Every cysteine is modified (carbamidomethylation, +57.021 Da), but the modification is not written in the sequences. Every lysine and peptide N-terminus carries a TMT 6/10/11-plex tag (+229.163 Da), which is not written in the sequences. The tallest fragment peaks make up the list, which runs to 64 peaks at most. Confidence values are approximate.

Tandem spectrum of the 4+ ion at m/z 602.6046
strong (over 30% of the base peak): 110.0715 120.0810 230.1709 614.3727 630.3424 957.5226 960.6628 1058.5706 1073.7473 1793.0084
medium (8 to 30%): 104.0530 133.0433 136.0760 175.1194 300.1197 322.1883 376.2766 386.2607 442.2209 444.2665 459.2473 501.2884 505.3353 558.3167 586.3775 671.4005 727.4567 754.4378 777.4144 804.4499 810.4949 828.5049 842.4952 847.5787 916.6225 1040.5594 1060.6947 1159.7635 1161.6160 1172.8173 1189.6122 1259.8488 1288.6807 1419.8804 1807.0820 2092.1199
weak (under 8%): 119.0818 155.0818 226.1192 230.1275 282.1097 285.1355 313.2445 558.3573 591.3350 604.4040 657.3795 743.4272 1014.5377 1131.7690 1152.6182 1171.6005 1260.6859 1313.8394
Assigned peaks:
* 133.0433 = C(cam) immonium
* 230.1709 = intact tag
* 376.2766 = y1
* 444.2665 = b2
* 501.2884 = b3
* 586.3775 = a4
* 614.3727 = b4
* 727.4567 = b5
* 810.4949 = b6-18
* 828.5049 = b6
* 847.5787 = y3
* 960.6628 = y4
* 1073.7473 = y5
* 1172.8173 = y6
* 1259.8488 = y7
* 1419.8804 = y8
Likeliest peptide: VDGLLTCCSVLINKK 99%
Chemical formula: C97[13C]12H190N23[15N]3O29S2
Calculated mass: 2406.3947 Da
Mass error: -2.2 ppm
Bond coverage: 12 of 14
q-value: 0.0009
Protein match: N(G),N(G)-dimethylarginine dimethylaminohydrolase 1 (DDAH1, O94760)
Observed mass: 2406.389 Da
Order taken from the database: V1-D2, N13-K14

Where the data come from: The sample was taken from Homo sapiens. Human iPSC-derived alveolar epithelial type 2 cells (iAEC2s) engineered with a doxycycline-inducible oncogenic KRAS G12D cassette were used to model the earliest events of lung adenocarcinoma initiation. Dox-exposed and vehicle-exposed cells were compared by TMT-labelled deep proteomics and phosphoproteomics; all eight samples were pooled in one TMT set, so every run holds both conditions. Sample details: strain: iPSC line with NKX2-1 GFP and SFTPC tdTomato reporters; material: iPSC-derived alveolar epithelial type 2 cells; genotype: doxycycline-inducible KRAS G12D in AAVS1; extract: whole proteome; tmt mix: doxycycline vs vehicle. Proteolysis was carried out with trypsin. Spectra were acquired on Q Exactive HF-X. Where isotope peaks gave a fragment's charge, it was converted to its singly charged m/z.